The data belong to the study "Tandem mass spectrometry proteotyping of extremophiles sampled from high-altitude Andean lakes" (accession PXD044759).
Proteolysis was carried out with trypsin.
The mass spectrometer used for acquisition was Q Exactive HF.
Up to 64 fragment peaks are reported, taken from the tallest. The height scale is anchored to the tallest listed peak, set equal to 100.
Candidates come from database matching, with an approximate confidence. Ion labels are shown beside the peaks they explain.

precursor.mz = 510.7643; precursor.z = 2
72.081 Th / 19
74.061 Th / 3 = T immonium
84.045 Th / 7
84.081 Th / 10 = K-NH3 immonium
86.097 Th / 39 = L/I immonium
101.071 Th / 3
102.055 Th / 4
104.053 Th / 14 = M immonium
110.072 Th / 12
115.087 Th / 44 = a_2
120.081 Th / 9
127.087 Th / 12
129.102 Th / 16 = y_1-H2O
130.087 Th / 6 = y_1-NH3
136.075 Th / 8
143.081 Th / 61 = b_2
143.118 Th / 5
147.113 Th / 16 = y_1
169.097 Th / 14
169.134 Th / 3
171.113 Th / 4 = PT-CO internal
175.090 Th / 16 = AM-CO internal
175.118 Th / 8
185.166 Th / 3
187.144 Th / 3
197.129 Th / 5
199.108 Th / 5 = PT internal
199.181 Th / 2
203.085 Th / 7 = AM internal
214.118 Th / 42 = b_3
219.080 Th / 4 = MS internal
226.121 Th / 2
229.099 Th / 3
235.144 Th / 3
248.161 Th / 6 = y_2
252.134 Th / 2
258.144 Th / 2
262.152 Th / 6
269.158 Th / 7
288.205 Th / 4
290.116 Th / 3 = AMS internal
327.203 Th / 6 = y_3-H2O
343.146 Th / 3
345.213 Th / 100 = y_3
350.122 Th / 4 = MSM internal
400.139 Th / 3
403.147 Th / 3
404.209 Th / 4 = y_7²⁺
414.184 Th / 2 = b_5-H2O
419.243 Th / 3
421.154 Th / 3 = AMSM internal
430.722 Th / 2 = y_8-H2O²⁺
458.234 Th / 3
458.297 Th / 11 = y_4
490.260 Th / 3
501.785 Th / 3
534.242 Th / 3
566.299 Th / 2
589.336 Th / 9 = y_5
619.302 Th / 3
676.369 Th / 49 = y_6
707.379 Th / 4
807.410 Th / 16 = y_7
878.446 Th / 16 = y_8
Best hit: AAAMSMIPTK
Conf.: 0.99
Other contenders: none
Modifications: none | Elemental formula: C43H77N11O13S2 | Monoisotopic mass: 1019.5144 Da | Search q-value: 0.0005 | Precursor neutral mass: 1019.514 Da | Order taken from the database: none